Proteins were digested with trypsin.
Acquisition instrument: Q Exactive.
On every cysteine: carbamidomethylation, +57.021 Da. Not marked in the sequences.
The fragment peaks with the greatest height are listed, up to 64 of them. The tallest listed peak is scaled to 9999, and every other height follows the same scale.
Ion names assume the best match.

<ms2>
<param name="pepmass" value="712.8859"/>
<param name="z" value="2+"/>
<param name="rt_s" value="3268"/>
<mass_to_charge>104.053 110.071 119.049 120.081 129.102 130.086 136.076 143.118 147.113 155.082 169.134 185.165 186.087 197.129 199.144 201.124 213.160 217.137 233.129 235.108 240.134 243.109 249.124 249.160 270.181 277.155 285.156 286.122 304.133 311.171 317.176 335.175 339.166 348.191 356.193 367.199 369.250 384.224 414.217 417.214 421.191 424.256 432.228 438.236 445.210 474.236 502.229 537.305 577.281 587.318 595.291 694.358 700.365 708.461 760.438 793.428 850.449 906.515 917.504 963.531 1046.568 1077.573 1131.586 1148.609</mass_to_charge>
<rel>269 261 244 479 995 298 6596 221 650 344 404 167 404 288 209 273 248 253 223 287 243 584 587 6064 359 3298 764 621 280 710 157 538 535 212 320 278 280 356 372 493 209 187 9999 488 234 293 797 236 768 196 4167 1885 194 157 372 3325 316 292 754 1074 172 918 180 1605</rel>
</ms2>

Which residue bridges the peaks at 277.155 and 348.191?
Observed difference: 71.036. Matching residue: alanine (A). Residue mass: 71.037.

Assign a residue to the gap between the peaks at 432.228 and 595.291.
The gap equals 163.063 and corresponds to tyrosine (Y), which has a residue mass of 163.063.

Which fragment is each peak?
104.053 [imm. M]; 129.102 [y1-18]; 130.086 [y1-17]; 136.076 [imm. Y]; 147.113 [y1]; 155.082 [int(PG)]; 185.165 [int(IV-28)]; 186.087 [int(AN)]; 199.144 [int(VV)]; 213.160 [int(IV)]; 243.109 [int(ANG)]; 249.160 [a2]; 270.181 [int(GIV)]; 277.155 [b2]; 285.156 [int(NGI)]; 286.122 [int(PGM)]; 335.175 [y3]; 339.166 [y6-17^2]; 348.191 [b3]; 356.193 [int(LANG)]; 369.250 [int(GIVV)]; 384.224 [int(NGIV)]; 414.217 [y4-18]; 417.214 [int(VYPG)]; 432.228 [y4]; 445.210 [b4-17]; 502.229 [b5-17]; 595.291 [y5]; 694.358 [y6]; 793.428 [y7]; 906.515 [y8]; 963.531 [y9]; 1077.573 [y10]; 1131.586 [y11-17]; 1148.609 [y11]

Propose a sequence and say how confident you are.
{"YLANGIVVYPGMK": "99%"}

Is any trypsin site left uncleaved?
No missed cleavages.

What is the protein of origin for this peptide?
Lipoprotein (FUT82_04450, A0A0B7GXS0, Treponema phagedenis), residues 208 to 220.